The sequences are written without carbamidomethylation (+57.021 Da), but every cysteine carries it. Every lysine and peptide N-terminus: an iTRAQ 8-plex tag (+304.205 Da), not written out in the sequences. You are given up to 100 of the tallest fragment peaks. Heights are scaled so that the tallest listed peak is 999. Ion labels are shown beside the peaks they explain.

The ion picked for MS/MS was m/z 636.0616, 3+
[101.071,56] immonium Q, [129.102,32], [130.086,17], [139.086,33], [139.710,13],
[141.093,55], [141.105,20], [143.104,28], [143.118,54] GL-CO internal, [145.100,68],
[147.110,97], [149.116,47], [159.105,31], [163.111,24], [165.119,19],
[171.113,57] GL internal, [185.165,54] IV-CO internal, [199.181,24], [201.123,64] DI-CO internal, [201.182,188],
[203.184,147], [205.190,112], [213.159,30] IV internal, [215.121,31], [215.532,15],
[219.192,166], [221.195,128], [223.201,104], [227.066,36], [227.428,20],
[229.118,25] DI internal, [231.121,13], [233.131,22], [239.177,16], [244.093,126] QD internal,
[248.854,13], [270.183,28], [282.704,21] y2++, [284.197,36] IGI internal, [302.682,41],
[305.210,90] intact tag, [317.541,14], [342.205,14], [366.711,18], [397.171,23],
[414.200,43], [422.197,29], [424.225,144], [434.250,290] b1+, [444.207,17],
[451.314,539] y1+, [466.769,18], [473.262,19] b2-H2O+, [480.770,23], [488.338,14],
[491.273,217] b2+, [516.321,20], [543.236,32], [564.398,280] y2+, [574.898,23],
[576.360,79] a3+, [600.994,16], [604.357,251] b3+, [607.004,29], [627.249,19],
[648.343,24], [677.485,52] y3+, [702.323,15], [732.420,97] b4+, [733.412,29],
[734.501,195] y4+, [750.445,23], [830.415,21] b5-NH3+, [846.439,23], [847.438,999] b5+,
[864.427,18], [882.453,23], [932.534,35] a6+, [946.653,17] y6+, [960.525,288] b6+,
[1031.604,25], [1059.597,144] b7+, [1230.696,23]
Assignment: EGLQDIVIGIIK
Confidence in the match: 99%
PTMs: only the fixed ones
Mass error: -6.8 ppm
Explained intensity: 64%
Bonds covered: 11 of 11

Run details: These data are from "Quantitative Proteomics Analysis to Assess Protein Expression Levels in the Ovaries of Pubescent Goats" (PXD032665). Sample species: Capra hircus. Recorded for this sample: strain: Anhui white goat; material: ovary; itraq mix: prepubertal and pubertal ovaries. Digest: trypsin. Data acquired on Q Exactive HF.